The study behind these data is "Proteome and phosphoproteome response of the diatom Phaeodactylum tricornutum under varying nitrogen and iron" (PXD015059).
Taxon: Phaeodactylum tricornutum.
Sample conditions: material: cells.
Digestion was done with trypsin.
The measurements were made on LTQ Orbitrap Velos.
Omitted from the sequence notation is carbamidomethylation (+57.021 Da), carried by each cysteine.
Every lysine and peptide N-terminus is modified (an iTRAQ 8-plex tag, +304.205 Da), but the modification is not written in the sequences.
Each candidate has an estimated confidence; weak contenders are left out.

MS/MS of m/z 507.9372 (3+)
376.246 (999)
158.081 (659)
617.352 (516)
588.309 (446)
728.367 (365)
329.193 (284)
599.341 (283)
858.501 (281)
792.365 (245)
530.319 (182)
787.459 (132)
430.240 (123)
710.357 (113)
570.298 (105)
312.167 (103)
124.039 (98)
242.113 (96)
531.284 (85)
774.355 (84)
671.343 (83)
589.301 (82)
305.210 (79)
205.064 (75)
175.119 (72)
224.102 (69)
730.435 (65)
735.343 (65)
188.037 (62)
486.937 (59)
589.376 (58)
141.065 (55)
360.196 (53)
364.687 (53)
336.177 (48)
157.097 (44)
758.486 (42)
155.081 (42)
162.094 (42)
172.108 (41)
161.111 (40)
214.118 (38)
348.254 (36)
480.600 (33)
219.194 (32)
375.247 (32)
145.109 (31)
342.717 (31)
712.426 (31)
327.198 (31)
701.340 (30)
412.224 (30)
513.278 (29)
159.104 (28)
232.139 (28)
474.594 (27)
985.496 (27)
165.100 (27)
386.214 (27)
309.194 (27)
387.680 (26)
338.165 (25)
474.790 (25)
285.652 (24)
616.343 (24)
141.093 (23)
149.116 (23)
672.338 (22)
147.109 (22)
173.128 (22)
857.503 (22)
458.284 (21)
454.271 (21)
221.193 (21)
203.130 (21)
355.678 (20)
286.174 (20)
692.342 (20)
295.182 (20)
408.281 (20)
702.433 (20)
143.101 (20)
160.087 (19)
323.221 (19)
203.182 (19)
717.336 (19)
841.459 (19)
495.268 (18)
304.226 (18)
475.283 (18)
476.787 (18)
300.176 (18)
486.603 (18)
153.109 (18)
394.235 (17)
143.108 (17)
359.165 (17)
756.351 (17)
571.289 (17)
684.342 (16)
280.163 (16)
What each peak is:
175.12 y1 +R
232.14 y2 +G
329.19 y3 +P
165.10 y3(2+)
430.24 y4 +T
531.28 y5 +T
588.31 y6 +G
735.34 y7 +M[+15.9949]
792.37 y8 +G
376.25 b1 +A
530.32 b3 +PG
617.35 b4 +S
730.44 b5 +I
787.46 b6 +G
312.17 y3-17
412.22 y4-18
513.28 y5-18
570.30 y6-18
571.29 y6-17
285.65 y6-18(2+)
671.34 y7-64
717.34 y7-18
359.17 y7-18(2+)
728.37 y8-64
774.36 y8-18
387.68 y8-18(2+)
599.34 b4-18
712.43 b5-18
348.25 a1
486.60 parent-64(3+)
155.08 internal-PG
205.06 internal-GM[+15.9949]
224.10 internal-PGS-18
242.11 internal-PGS
305.21 cleaved tag
Assignment: APGSIGM[+15.9949]GTTPGR
ID confidence: very high, 99%
Share of listed intensity explained: 63%
Bonds covered: 11 of 12
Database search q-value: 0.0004
Source protein: Large ribosomal subunit protein uL3c (rpl3, A0T0H8)
Residues: 142-154
Measured neutral mass: 1520.790 Da